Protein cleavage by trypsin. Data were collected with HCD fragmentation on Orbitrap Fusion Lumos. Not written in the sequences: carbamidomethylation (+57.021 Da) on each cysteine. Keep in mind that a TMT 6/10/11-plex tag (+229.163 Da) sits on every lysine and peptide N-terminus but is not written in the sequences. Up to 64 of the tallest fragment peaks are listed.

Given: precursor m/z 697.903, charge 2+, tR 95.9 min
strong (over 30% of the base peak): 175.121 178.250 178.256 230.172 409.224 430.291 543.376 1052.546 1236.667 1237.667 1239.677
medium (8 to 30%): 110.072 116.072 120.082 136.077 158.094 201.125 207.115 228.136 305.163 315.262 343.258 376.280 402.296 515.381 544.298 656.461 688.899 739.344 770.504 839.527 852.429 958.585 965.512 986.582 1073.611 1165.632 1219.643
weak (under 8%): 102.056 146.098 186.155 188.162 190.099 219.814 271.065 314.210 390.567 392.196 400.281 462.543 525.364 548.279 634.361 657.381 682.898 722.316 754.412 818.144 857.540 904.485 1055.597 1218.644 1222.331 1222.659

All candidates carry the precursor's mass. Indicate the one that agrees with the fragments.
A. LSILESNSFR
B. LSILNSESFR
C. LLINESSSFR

B fits best.

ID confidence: 99%
Ion assignments: 102.056 [E immonium] | 120.082 [F immonium] | 158.094 [y1-NH3] | 175.121 [y1] | 201.125 [int(SI)] | 228.136 [int(LN)] | 230.172 [intact tag] | 305.163 [y2-NH3] | 314.210 [int(SIL)] | 315.262 [a1] | 343.258 [b1] | 392.196 [y3-NH3] | 402.296 [a2] | 409.224 [y3] | 430.291 [b2] | 515.381 [a3] | 525.364 [b3-H2O] | 543.376 [b3] | 656.461 [b4] | 688.899 [prec-H2O(2+)] | 722.316 [y6-NH3] | 739.344 [y6] | 770.504 [b5] | 839.527 [b6-H2O] | 852.429 [y7] | 857.540 [b6] | 958.585 [a7] | 965.512 [y8] | 986.582 [b7] | 1052.546 [y9] | 1055.597 [b8-H2O] | 1073.611 [b8]